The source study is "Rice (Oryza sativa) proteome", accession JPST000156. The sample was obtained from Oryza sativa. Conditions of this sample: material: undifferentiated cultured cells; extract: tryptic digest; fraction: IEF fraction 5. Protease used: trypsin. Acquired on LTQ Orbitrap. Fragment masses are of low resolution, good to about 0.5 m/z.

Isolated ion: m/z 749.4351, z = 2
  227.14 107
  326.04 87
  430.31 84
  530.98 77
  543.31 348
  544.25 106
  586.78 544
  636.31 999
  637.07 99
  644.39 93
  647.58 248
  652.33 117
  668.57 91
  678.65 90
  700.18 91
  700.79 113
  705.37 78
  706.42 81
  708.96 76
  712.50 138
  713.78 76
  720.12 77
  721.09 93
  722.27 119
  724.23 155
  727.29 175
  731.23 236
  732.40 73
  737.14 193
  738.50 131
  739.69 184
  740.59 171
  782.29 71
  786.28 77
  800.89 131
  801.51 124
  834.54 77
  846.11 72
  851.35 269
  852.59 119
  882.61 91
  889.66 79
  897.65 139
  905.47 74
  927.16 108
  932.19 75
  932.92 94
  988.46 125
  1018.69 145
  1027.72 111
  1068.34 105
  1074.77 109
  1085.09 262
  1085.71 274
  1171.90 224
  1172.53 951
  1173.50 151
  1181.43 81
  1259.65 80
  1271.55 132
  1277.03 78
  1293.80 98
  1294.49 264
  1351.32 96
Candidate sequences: {"LIVSPNQVGC[Carbamidomethyl]LLGK": 0.99}
Modifications: carbamidomethylation on C10; Molecular formula: C66H116N18O19S; Bond coverage: 8 of 13; Residues whose order the peaks leave open: N6-V8, G9-C10, G13-K14
Fragment annotation:
y4	430.31
y9	988.46
y10	1085.71
y10^2+	543.31
y11	1172.53
y11^2+	586.78
y12	1271.55
y12^2+	636.31
b2	227.14
b3	326.04
b8	851.35
b10	1068.34
b11	1181.43
b12	1294.49
b8-NH3	834.54
y11 iso1	1173.50